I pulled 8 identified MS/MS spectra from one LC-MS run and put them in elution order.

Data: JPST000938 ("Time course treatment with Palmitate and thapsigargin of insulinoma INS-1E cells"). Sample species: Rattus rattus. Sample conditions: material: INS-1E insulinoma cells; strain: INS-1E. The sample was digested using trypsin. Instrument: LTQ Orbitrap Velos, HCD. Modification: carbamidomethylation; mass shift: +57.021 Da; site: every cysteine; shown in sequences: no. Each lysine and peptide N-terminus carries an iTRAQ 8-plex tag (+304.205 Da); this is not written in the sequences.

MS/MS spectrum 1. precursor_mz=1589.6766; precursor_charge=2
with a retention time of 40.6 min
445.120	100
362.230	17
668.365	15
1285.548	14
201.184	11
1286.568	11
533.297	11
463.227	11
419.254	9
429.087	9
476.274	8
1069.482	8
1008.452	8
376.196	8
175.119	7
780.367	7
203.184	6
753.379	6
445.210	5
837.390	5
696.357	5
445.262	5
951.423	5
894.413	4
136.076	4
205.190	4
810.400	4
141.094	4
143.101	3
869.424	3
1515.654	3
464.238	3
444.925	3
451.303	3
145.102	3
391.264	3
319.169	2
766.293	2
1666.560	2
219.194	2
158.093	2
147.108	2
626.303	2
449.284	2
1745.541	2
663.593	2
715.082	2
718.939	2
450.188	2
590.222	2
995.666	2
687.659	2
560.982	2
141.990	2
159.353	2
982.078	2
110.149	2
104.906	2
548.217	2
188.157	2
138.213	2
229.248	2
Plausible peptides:
1. GGGGYGGSGDGYNGFGNDGGYGGGGPGYSGGSR (near certain, 99%)
Peak labels:
445.120	100 ?
362.230	17 b1
668.365	15 a5
1285.548	14 y15
201.184	11 ?
1286.568	11 y15 M+1
533.297	11 b4
463.227	11 y5
419.254	9 b2
429.087	9 ?
476.274	8 b3
1069.482	8 b10
1008.452	8 y12
376.196	8 y4
175.119	7 y1
780.367	7 y8
203.184	6 ?
753.379	6 b6
445.210	5 y5-H2O
837.390	5 y9
696.357	5 b5
445.262	5 ?
951.423	5 y11
894.413	4 y10
136.076	4 Imm-Y
205.190	4 ?
810.400	4 b7
141.094	4 ?
143.101	3 ?
869.424	3 ?
1515.654	3 ?
464.238	3 y5 M+1
444.925	3 ?
451.303	3 ?
145.102	3 ?
391.264	3 a2
319.169	2 y3
766.293	2 ?
1666.560	2 ?
219.194	2 ?
158.093	2 y1-NH3
147.108	2 ?
626.303	2 y6
449.284	2 ?
1745.541	2 ?
663.593	2 ?
715.082	2 ?
718.939	2 ?
450.188	2 ?
590.222	2 ?
995.666	2 ?
687.659	2 ?
560.982	2 ?
141.990	2 ?
159.353	2 ?
982.078	2 ?
110.149	2 ?
104.906	2 ?
548.217	2 ?
188.157	2 ?
138.213	2 ?
229.248	2 ?

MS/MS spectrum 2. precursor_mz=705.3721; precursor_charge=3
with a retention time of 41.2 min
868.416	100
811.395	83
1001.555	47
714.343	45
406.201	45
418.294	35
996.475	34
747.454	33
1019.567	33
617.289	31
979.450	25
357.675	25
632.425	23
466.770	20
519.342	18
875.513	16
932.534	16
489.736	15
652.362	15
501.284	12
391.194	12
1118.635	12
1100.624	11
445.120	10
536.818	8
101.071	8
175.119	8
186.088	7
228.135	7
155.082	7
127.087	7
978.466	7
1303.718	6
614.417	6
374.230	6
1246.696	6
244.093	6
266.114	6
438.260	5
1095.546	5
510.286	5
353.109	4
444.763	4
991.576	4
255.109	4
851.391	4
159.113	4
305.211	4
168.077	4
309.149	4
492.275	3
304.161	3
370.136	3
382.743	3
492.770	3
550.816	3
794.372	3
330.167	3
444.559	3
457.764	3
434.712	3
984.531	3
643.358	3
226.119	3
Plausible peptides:
1. LTLDQGSVQGPPPESER (near certain, 99%)
Peak labels:
868.416	100 y8
811.395	83 y7
1001.555	47 b7-H2O
714.343	45 y6
406.201	45 y7++
418.294	35 b1
996.475	34 y9
747.454	33 b4
1019.567	33 b7
617.289	31 y5
979.450	25 y9-NH3
357.675	25 y6++
632.425	23 b3
466.770	20 ?
519.342	18 b2
875.513	16 b5
932.534	16 b6
489.736	15 y9-H2O++
652.362	15 ?
501.284	12 ?
391.194	12 y3
1118.635	12 b8
1100.624	11 b8-H2O
445.120	10 ?
536.818	8 ?
101.071	8 Imm-Q
175.119	8 y1
186.088	7 internal QG
228.135	7 internal VQ
155.082	7 internal GP
127.087	7 internal GP-CO
978.466	7 y9-H2O
1303.718	6 b10
614.417	6 b3-H2O
374.230	6 ?
1246.696	6 b9
244.093	6 internal DQ
266.114	6 ?
438.260	5 ?
1095.546	5 y10
510.286	5 ?
353.109	4 ?
444.763	4 ?
991.576	4 a7
255.109	4 ?
851.391	4 y8-NH3
159.113	4 ?
305.211	4 whole tag
168.077	4 ?
309.149	4 y5++
492.275	3 ?
304.161	3 y2
370.136	3 ?
382.743	3 ?
492.770	3 ?
550.816	3 ?
794.372	3 y7-NH3
330.167	3 internal TLD
444.559	3 ?
457.764	3 ?
434.712	3 y8++
984.531	3 ?
643.358	3 ?
226.119	3 ?

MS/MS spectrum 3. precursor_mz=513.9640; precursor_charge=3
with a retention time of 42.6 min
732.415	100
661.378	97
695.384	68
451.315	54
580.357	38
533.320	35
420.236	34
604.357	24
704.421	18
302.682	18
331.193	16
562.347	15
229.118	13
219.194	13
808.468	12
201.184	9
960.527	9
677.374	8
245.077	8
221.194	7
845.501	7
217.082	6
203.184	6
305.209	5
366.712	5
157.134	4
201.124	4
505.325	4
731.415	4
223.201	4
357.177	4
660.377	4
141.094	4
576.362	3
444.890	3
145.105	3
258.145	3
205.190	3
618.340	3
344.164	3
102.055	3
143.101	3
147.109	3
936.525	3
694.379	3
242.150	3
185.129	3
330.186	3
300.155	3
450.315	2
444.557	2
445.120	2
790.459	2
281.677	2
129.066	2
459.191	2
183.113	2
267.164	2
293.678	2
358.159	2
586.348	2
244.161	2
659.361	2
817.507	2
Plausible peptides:
1. DLAGALDEK (near certain, 99%)
Peak labels:
732.415	100 b5
661.378	97 b4
695.384	68 y3
451.315	54 y1
580.357	38 y2
533.320	35 b2
420.236	34 b1
604.357	24 b3
704.421	18 a5
302.682	18 ?
331.193	16 ?
562.347	15 y2-H2O
229.118	13 internal LD
219.194	13 ?
808.468	12 y4
201.184	9 ?
960.527	9 b7
677.374	8 y3-H2O
245.077	8 internal DE
221.194	7 ?
845.501	7 b6
217.082	6 internal DE-CO
203.184	6 ?
305.209	5 whole tag
366.712	5 ?
157.134	4 internal LA-CO
201.124	4 internal LD-CO
505.325	4 a2
731.415	4 ?
223.201	4 ?
357.177	4 internal GALD
660.377	4 ?
141.094	4 ?
576.362	3 a3
444.890	3 ?
145.105	3 ?
258.145	3 ?
205.190	3 ?
618.340	3 ?
344.164	3 ?
102.055	3 Imm-E
143.101	3 ?
147.109	3 ?
936.525	3 y6
694.379	3 ?
242.150	3 internal LAG
185.129	3 internal LA
330.186	3 ?
300.155	3 internal ALD
450.315	2 ?
444.557	2 ?
445.120	2 ?
790.459	2 y4-H2O
281.677	2 y2-H2O++
129.066	2 internal AG
459.191	2 ?
183.113	2 ?
267.164	2 ?
293.678	2 ?
358.159	2 internal LDE
586.348	2 b3-H2O
244.161	2 ?
659.361	2 ?
817.507	2 a6

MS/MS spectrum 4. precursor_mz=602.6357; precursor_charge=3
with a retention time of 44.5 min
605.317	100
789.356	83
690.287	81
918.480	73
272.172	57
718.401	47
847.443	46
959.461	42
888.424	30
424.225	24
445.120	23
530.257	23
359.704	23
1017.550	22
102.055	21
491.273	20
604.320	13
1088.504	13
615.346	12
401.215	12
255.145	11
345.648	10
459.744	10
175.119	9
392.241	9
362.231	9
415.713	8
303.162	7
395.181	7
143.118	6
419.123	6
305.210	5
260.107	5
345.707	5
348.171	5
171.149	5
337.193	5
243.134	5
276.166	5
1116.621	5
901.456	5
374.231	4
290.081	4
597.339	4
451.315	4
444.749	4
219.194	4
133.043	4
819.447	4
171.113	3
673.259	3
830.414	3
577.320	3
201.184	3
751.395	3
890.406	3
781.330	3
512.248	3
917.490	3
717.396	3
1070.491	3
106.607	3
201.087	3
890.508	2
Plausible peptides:
1. GENLEAVVCEEPR (near certain, 99%)
Peak labels:
605.317	100 b3
789.356	83 y6
690.287	81 y5
918.480	73 b6
272.172	57 y2
718.401	47 b4
847.443	46 b5
959.461	42 y8
888.424	30 y7
424.225	24 ?
445.120	23 ?
530.257	23 y4
359.704	23 ?
1017.550	22 b7
102.055	21 Imm-E
491.273	20 b2
604.320	13 ?
1088.504	13 y9
615.346	12 ?
401.215	12 y3
255.145	11 y2-NH3
345.648	10 y5++
459.744	10 ?
175.119	9 y1
392.241	9 ?
362.231	9 b1
415.713	8 ?
303.162	7 ?
395.181	7 y6++
143.118	6 internal AV-CO
419.123	6 internal CEE
305.210	5 whole tag
260.107	5 internal VC
345.707	5 ?
348.171	5 ?
171.149	5 ?
337.193	5 ?
243.134	5 internal LE
276.166	5 ?
1116.621	5 b8
901.456	5 b6-NH3
374.231	4 ?
290.081	4 internal CE
597.339	4 ?
451.315	4 ?
444.749	4 ?
219.194	4 ?
133.043	4 Imm-C(cam)
819.447	4 a5
171.113	3 internal AV
673.259	3 y5-NH3
830.414	3 b5-NH3
577.320	3 a3
201.184	3 ?
751.395	3 ?
890.406	3 ?
781.330	3 ?
512.248	3 y4-H2O
917.490	3 ?
717.396	3 ?
1070.491	3 y9-H2O
106.607	3 ?
201.087	3 internal EA
890.508	2 ?

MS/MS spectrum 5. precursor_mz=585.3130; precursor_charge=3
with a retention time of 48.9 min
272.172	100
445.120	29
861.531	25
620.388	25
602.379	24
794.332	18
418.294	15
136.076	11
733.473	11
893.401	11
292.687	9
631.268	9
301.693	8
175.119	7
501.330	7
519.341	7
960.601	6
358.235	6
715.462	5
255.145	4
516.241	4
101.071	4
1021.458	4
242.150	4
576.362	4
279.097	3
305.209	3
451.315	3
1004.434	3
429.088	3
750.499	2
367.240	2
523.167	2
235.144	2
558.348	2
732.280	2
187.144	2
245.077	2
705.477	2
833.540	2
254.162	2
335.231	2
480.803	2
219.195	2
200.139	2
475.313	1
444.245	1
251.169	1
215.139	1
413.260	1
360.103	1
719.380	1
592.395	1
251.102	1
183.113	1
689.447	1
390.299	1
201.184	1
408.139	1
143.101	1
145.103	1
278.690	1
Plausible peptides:
1. LTTLQVYDEDPR (near certain, 99%)
Peak labels:
272.172	100 y2
445.120	29 ?
861.531	25 b5
620.388	25 b3
602.379	24 b3-H2O
794.332	18 y6
418.294	15 b1
136.076	11 Imm-Y
733.473	11 b4
893.401	11 y7
292.687	9 ?
631.268	9 y5
301.693	8 ?
175.119	7 y1
501.330	7 b2-H2O
519.341	7 b2
960.601	6 b6
358.235	6 ?
715.462	5 b4-H2O
255.145	4 y2-NH3
516.241	4 y4
101.071	4 Imm-Q
1021.458	4 y8
242.150	4 internal LQ
576.362	4 ?
279.097	3 internal YD
305.209	3 whole tag
451.315	3 ?
1004.434	3 y8-NH3
429.088	3 ?
750.499	2 ?
367.240	2 ?
523.167	2 internal YDED
235.144	2 ?
558.348	2 ?
732.280	2 ?
187.144	2 internal TL-CO
245.077	2 internal DE
705.477	2 a4
833.540	2 a5
254.162	2 y2-H2O
335.231	2 ?
480.803	2 ?
219.195	2 ?
200.139	2 ?
475.313	1 ?
444.245	1 internal TTLQ
251.169	1 ?
215.139	1 internal TL
413.260	1 ?
360.103	1 internal DED
719.380	1 ?
592.395	1 a3
251.102	1 internal YD-CO
183.113	1 ?
689.447	1 ?
390.299	1 a1
201.184	1 ?
408.139	1 internal YDE
143.101	1 ?
145.103	1 ?
278.690	1 ?

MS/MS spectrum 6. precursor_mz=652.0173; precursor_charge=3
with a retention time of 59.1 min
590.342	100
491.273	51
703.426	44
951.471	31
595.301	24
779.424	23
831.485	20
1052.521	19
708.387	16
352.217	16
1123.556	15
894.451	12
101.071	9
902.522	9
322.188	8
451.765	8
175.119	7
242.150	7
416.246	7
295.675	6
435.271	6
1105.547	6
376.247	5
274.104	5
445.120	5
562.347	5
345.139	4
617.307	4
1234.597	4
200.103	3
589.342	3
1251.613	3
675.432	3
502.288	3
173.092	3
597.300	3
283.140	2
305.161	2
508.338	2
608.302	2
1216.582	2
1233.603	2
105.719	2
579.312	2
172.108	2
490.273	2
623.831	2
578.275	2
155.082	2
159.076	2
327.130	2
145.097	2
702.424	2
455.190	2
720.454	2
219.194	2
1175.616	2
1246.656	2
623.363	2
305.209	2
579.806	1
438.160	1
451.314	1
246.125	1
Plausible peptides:
1. ADVIQATGDAICIFR (near certain, 99%)
Peak labels:
590.342	100 b3
491.273	51 b2
703.426	44 b4
951.471	31 y8
595.301	24 y4
779.424	23 y6
831.485	20 b5
1052.521	19 y9
708.387	16 y5
352.217	16 ?
1123.556	15 y10
894.451	12 y7
101.071	9 Imm-Q
902.522	9 b6
322.188	8 y2
451.765	8 ?
175.119	7 y1
242.150	7 internal IQ
416.246	7 ?
295.675	6 ?
435.271	6 y3
1105.547	6 y10-H2O
376.247	5 b1
274.104	5 internal TGD
445.120	5 ?
562.347	5 a3
345.139	4 internal ATGD
617.307	4 y11-H2O++
1234.597	4 y11-NH3
200.103	3 internal QA
589.342	3 ?
1251.613	3 y11
675.432	3 a4
502.288	3 ?
173.092	3 internal AT
597.300	3 ?
283.140	2 ?
305.161	2 y2-NH3
508.338	2 ?
608.302	2 ?
1216.582	2 ?
1233.603	2 y11-H2O
105.719	2 ?
579.312	2 ?
172.108	2 internal QA-CO
490.273	2 ?
623.831	2 ?
578.275	2 y4-NH3
155.082	2 internal AT-H2O
159.076	2 internal TG
327.130	2 ?
145.097	2 internal AT-CO
702.424	2 ?
455.190	2 ?
720.454	2 ?
219.194	2 ?
1175.616	2 b9
1246.656	2 b10
623.363	2 ?
305.209	2 whole tag
579.806	1 ?
438.160	1 ?
451.314	1 ?
246.125	1 ?

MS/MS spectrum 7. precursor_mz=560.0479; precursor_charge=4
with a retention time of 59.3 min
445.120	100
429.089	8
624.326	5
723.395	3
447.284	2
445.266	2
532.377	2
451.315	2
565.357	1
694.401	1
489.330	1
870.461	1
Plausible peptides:
1. GFDVFNALDLM[Oxidation]ENK (very likely, 90%)
Peak labels:
445.120	100 ?
429.089	8 ?
624.326	5 b3
723.395	3 b4
447.284	2 ?
445.266	2 ?
532.377	2 ?
451.315	2 y1
565.357	1 y2
694.401	1 y3
489.330	1 ?
870.461	1 b5

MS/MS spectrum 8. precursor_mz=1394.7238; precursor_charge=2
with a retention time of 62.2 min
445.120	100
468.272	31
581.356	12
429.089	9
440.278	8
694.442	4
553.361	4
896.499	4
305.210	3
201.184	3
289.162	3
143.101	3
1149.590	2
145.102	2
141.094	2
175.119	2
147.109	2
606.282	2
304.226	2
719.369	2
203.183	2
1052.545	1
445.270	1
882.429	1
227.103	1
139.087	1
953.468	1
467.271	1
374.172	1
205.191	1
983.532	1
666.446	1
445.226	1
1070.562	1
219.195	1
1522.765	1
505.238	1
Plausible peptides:
1. YILSDSSPVPEFPVAYLTSENR (near certain, 99%)
Peak labels:
445.120	100 ?
468.272	31 b1
581.356	12 b2
429.089	9 ?
440.278	8 a1
694.442	4 b3
553.361	4 a2
896.499	4 b5
305.210	3 whole tag
201.184	3 ?
289.162	3 y2
143.101	3 ?
1149.590	2 y10
145.102	2 ?
141.094	2 ?
175.119	2 y1
147.109	2 ?
606.282	2 y5
304.226	2 ?
719.369	2 y6
203.183	2 ?
1052.545	1 y9
445.270	1 ?
882.429	1 y7
227.103	1 ?
139.087	1 ?
953.468	1 y8
467.271	1 ?
374.172	1 internal PEF
205.191	1 ?
983.532	1 b6
666.446	1 a3
445.226	1 ?
1070.562	1 b7
219.195	1 ?
1522.765	1 y13
505.238	1 y4